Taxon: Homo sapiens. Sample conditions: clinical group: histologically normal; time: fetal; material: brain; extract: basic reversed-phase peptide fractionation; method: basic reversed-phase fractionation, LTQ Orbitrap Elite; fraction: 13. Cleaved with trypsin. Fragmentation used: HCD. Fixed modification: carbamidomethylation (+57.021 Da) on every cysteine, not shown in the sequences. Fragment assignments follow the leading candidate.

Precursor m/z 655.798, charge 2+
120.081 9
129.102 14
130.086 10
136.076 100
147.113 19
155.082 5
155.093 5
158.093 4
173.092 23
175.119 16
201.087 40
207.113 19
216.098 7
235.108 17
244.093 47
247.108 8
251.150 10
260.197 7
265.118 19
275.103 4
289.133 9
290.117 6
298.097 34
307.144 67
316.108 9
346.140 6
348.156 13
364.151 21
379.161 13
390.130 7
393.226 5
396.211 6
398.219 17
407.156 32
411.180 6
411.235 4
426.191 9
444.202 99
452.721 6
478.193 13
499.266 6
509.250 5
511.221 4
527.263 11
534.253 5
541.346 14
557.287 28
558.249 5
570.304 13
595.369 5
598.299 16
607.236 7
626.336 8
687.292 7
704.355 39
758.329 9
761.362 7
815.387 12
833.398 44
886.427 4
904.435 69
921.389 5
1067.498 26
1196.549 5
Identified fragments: 136.076 [imm. Y] | 444.202 [y3] | 904.435 [y7] | 307.144 [y2] | 244.093 [b2] | 833.398 [y6] | 201.087 [internal AE] | 704.355 [y5] | 298.097 [internal HC] | 407.156 [b3] | 557.287 [y4] | 1067.498 [y8] | 173.092 [internal AE-CO] | 364.151 [internal EYA] | 207.113 [internal YA-CO] | 147.113 [y1] | 398.219 [internal FLH] | 235.108 [internal YA] | 129.102 [y1-H2O] | 348.156 [internal AEF] | 379.161 [a3] | 478.193 [b4] | 815.387 [y6-H2O] | 527.263 [internal EFLH] | 130.086 [y1-NH3] | 251.150 [internal LH] | 289.133 [y2-H2O] | 120.081 [imm. F] | 426.191 [y3-H2O] | 216.098 [a2] | 607.236 [b5] | 411.180 [internal LHC] | 452.721 [y7^2] | 346.140 [internal EYA-H2O] | 290.117 [y2-NH3] | 1196.549 [y9] | 558.249 [internal FLHC] | 534.253 [y8^2] | 886.427 [y7-H2O] | 511.221 [internal YAEF]
Suggested sequence: [Carbamyl]-AEYAEFLHCK
Est. probability: 99%
PTMs: carbamylation on the N-terminus
Share of listed intensity explained: 83%
Cleavages seen: 9 of 9
From protein: Dynamin-3 (DNM3, Q9UQ16)
Position in protein: 78-87
Residues whose order the peaks leave open: none